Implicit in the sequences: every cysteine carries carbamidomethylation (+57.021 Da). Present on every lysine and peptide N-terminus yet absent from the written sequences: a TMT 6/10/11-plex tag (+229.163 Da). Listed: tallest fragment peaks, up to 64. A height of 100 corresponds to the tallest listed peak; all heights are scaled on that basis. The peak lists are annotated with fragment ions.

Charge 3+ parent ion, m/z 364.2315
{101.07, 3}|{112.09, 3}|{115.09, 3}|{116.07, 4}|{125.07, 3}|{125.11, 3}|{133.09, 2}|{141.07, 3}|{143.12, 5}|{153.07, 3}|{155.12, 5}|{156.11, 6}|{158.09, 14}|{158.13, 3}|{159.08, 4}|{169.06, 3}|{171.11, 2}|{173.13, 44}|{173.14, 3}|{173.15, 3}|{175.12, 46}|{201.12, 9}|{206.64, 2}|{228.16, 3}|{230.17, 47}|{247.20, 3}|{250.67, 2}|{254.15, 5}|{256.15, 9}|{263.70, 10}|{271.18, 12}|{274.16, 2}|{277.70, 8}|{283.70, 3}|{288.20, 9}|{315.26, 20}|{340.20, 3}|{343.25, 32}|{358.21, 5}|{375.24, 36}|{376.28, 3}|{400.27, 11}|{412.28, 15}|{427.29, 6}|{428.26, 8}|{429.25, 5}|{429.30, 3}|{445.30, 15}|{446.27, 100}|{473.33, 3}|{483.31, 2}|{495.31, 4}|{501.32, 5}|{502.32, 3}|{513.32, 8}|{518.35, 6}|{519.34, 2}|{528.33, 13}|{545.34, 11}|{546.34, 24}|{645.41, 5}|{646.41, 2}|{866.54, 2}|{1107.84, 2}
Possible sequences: not identified

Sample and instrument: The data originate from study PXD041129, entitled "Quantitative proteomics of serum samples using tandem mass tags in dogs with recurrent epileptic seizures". The sample was taken from Canis lupus. Recorded for this sample: material: serum. Protease for the digest: trypsin. For these measurements the instrument was Q Exactive.